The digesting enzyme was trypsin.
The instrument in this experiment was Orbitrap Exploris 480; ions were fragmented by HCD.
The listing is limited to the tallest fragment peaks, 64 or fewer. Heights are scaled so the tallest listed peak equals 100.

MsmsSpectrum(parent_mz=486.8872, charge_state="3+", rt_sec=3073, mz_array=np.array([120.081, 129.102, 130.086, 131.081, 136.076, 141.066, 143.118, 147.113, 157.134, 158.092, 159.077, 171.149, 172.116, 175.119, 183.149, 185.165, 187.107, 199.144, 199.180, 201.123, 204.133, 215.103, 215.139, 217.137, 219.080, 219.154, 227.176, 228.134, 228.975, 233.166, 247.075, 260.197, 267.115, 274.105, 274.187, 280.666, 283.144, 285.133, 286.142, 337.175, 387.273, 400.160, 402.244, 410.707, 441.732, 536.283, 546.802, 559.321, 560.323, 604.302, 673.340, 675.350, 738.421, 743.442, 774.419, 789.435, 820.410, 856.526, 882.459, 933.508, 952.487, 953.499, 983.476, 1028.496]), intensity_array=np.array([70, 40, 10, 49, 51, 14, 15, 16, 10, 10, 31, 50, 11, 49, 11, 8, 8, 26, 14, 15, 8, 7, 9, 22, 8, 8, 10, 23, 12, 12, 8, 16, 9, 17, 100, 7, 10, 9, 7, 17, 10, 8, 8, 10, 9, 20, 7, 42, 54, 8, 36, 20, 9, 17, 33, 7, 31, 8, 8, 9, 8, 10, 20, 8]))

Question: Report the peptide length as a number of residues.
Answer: Length: 12 residues.

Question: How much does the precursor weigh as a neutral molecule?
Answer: M = (m/z − 1.00728) × 3 = 1457.640 Da.

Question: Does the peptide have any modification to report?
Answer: The answer is no.

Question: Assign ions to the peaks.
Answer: 120.08 [Imm-F], 131.08 [a2], 136.08 [Imm-Y], 141.07 [b2-H2O], 158.09 [y1-NH3], 159.08 [b2], 175.12 [y1], 187.11 [int DV-CO], 215.10 [int DV], 219.08 [int DM-CO], 247.08 [int DM], 274.11 [int SAD], 274.19 [y2], 285.13 [int FH], 337.18 [y5 2+], 400.16 [int HFD], 410.71 [y6 2+], 536.28 [y4], 673.34 [y5], 820.41 [y6], 983.48 [y7]

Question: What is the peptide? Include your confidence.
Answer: ASADMYFHFDVR - 0.99

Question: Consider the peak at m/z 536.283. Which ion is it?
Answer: Ion: y4. m/z: 536.283. Corresponds to the last 4 residues (FDVR), charge 1+.

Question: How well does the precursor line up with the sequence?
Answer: Compared with the calculated m/z (486.8872), the error amounts to 0.0 ppm.